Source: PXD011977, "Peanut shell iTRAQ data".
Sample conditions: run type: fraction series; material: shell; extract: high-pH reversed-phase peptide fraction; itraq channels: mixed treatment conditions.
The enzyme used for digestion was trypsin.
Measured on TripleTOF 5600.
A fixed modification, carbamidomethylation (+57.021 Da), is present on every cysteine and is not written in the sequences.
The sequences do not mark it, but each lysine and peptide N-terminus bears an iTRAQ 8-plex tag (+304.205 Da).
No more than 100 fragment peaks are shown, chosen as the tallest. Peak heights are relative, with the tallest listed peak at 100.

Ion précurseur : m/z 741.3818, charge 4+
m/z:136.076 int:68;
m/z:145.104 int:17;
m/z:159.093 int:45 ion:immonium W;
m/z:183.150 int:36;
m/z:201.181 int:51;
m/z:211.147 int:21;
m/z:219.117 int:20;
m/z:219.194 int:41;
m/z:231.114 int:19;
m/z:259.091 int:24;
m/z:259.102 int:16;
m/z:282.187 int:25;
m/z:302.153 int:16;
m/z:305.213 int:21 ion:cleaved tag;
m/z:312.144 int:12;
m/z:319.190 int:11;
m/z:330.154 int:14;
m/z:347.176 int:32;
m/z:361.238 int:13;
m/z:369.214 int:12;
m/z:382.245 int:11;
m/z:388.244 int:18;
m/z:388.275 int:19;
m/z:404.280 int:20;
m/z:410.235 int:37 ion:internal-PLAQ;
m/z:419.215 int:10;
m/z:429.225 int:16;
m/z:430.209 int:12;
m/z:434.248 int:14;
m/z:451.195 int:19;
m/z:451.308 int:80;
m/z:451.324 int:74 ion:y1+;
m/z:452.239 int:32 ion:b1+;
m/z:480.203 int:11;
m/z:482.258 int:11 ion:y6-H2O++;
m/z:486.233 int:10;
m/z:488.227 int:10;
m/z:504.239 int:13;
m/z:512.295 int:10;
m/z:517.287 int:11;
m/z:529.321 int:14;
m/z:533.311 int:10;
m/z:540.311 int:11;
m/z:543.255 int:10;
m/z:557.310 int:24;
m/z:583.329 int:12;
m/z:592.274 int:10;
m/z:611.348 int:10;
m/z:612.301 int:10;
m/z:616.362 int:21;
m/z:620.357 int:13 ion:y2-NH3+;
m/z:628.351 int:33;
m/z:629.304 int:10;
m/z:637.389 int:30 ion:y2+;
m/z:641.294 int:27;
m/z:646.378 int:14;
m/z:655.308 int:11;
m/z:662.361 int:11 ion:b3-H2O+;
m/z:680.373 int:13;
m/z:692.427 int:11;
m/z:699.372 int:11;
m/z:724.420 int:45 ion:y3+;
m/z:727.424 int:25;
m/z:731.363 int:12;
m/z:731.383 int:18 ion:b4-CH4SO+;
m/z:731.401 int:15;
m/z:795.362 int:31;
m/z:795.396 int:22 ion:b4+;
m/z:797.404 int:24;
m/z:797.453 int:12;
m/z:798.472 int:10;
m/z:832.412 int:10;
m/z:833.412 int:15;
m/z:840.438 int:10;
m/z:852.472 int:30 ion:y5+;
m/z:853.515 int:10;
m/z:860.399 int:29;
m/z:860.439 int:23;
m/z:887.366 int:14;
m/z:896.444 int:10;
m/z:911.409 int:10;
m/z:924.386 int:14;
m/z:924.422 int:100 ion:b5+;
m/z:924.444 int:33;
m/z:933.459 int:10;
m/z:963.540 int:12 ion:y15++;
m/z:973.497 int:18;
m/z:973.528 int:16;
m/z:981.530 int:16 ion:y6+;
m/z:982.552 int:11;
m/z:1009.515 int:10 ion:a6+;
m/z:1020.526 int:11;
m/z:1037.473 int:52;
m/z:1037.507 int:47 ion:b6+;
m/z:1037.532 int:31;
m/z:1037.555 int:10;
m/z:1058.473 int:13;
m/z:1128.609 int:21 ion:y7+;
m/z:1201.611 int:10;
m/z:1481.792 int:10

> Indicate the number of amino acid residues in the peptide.
A total of 21 residues.

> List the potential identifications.
M[Oxidation]LDDEIPLAQFAVAFEGASWK (0.99)

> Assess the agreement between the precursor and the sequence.
Taking 741.3925 as the calculated m/z, the error equals -14.4 ppm.